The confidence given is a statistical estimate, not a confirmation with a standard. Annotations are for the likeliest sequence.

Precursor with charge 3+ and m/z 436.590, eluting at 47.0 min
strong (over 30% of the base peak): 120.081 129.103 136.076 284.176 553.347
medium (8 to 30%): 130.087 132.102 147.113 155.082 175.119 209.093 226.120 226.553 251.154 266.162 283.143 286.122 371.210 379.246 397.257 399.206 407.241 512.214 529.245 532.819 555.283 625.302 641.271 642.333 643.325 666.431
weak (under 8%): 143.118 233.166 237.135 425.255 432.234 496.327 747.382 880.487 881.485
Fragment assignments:
129.103	y(1)-H2O
130.087	y(1)-NH3
147.113	y(1)
226.120	b(2)-H2O
266.162	y(2)-H2O
284.176	y(2)
286.122	internal PGM
379.246	y(3)-H2O
397.257	y(3)
399.206	internal PGML
407.241	internal GVLH
496.327	y(4)
512.214	b(5)-NH3
529.245	b(5)
532.819	y(10)^2
553.347	y(5)
625.302	b(6)-NH3
642.333	b(6)
666.431	y(6)
Likeliest peptide: DKPGMLIGVLHK
Confidence in the match: 0.99
Elemental formula: C59H102N16O15S
Theoretical neutral mass: 1306.7431 Da
Matched intensity: 56%
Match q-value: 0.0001
Protein: NADH:ubiquinone oxidoreductase 24 kD subunit (Ferpe_1121, H9UCH9)
Order taken from the database: D1-K2, P3-M5

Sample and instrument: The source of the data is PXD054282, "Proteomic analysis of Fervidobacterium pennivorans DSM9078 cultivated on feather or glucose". The sample comes from Fervidobacterium pennivorans DSM 9078. Sample details: strain: DSM 9078; genome: CP003260. The digesting enzyme was trypsin. The data come from Orbitrap Exploris 480.